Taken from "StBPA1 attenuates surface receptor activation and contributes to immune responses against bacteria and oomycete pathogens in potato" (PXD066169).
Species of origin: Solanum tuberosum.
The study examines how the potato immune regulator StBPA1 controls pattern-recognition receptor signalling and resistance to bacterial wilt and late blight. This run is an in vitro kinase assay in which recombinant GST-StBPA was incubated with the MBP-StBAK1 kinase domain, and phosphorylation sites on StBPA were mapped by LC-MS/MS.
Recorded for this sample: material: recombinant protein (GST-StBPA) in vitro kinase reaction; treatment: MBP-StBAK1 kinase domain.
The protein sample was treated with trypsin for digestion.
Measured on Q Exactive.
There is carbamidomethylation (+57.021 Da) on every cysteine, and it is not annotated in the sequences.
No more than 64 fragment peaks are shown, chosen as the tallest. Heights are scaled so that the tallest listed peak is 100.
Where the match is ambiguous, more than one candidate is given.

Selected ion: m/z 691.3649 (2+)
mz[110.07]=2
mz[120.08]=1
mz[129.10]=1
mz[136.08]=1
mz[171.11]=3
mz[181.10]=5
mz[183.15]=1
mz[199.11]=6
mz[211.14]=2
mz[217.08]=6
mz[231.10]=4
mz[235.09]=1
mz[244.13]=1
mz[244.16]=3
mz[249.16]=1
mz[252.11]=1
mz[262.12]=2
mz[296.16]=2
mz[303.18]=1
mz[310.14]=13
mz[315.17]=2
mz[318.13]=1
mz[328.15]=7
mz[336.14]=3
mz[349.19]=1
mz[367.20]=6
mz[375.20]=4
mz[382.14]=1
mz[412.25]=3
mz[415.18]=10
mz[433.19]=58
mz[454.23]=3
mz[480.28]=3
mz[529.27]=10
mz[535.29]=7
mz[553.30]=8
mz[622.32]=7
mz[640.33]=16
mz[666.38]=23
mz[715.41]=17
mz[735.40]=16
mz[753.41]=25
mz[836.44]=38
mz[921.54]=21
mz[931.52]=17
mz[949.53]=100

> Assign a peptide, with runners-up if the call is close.
LPPTASVSPVPTES - near certain

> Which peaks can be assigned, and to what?
171.11 int. PT-CO | 181.10 int. PT-H2O | 183.15 a2 | 199.11 int. PT | 211.14 b2 | 217.08 y2-H2O | 231.10 int. TE | 235.09 y2 | 296.16 int. PPT | 310.14 int. PTE-H2O | 318.13 y3-H2O | 328.15 int. PTE | 336.14 y3 | 367.20 int. PPTA | 415.18 y4-H2O | 433.19 y4 | 454.23 int. PPTAS | 480.28 b5 | 553.30 int. PPTASV | 666.38 b7 | 735.40 b8-H2O | 753.41 b8 | 921.54 a10 | 931.52 b10-H2O | 949.53 b10

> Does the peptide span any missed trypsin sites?
None were missed.

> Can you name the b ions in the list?
b2, b5, b7, b8 and b10.